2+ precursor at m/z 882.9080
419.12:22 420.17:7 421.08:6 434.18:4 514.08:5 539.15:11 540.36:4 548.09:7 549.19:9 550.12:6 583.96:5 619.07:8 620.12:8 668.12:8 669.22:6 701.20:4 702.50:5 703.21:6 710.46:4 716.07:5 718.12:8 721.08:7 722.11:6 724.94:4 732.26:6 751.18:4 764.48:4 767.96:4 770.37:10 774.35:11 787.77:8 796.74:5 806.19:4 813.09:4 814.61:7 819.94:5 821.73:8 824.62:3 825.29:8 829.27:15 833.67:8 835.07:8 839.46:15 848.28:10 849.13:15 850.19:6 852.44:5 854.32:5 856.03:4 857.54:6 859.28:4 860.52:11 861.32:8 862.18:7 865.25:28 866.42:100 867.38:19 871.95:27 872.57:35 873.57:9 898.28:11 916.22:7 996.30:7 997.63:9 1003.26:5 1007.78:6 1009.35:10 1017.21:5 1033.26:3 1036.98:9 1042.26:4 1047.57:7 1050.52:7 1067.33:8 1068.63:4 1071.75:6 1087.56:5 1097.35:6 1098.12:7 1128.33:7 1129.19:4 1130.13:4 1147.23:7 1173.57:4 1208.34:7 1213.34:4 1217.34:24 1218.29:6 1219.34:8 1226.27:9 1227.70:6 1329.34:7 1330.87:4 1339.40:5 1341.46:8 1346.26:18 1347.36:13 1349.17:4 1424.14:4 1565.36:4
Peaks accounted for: y3 (419.12), y3 M+1 (420.17), b5 (539.15), y4 (548.09), y9++ (549.19), y5 (619.07), b6 (668.12), b7-H2O (751.18), y13++ (770.37), y7 (849.13), y7 M+1 (850.19), b8-H2O (898.28), b8 (916.22), y8 (996.30), b9 (1017.21), y9 (1097.35), b10-H2O (1128.33), y10-H2O (1208.34), b11 (1217.34), b11 M+1 (1218.29), y10 (1226.27), b12-NH3 (1329.34), y11 (1339.40), b12 (1346.26), b12 M+1 (1347.36)
Leading candidate: (pyro)-QNSLLETFTEAEPM(ox)R
Probability: 99%
Alternative assignments: nothing close
Molecular formula: C75H117N19O28S
Precursor error: -1.2 ppm
Cleavages seen: 10 of 14
Protein match: Proteasome subunit beta (KP509_24G046300, A0A8T2RW87)
Residues: 220-234
Species: Ceratopteris richardii
Observed mass: 1763.801 Da
Order taken from the database: Q1-N2, S3-L4, P13-R15

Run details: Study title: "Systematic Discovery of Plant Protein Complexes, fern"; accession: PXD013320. Organism of origin: Ceratopteris richardii. Sample details: run type: fraction series; material: frond extract; extract: native extract, size exclusion chromatography. Digestion protease: trypsin. Run on Orbitrap Fusion. Low-resolution MS/MS; allow 0.5 m/z on fragment masses.